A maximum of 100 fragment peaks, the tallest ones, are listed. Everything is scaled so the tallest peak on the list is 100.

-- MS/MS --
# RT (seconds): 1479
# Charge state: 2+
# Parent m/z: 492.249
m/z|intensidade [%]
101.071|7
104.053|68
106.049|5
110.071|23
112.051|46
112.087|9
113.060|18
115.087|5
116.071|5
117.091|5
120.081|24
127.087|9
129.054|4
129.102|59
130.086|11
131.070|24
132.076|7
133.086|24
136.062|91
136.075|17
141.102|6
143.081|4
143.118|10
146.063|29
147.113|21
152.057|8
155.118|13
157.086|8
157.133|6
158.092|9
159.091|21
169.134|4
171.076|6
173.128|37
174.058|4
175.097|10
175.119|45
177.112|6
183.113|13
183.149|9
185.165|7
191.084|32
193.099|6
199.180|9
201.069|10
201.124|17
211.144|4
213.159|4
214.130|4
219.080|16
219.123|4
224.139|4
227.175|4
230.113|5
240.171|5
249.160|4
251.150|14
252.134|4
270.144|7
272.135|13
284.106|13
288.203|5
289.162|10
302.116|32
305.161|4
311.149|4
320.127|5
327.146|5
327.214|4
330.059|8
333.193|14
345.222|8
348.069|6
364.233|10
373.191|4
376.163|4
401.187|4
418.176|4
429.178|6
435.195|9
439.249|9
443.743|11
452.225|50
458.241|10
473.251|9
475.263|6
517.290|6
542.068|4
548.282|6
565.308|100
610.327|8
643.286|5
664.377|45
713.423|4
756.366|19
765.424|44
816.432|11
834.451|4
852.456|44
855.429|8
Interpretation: MSTVLYNR, fairly confident
Elemental formula: C42H70N12O13S
Theoretical neutral mass: 982.4906 Da
Measured neutral mass: 982.483 Da
Stretches of unproven order: none
Assignments: 104.053 imm. M, 112.087 imm. R-NH3, 136.075 imm. Y, 158.092 y1-NH3, 175.119 y1, 191.084 a2, 201.069 b2-H2O, 219.080 b2, 272.135 y2-NH3, 289.162 y2, 302.116 b3-H2O, 320.127 b3, 401.187 b4-H2O, 435.195 y3-NH3, 452.225 y3, 548.282 y4-NH3, 565.308 y4, 664.377 y5, 765.424 y6, 834.451 y7-H2O, 852.456 y7

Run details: Organism of origin: Homo sapiens. The sample: run type: fraction series; strain: HCCLM3; material: cells; health: hepatocellular carcinoma; method: Q Exactive, data-dependent LC-MS/MS. Fragment ions were generated by HCD.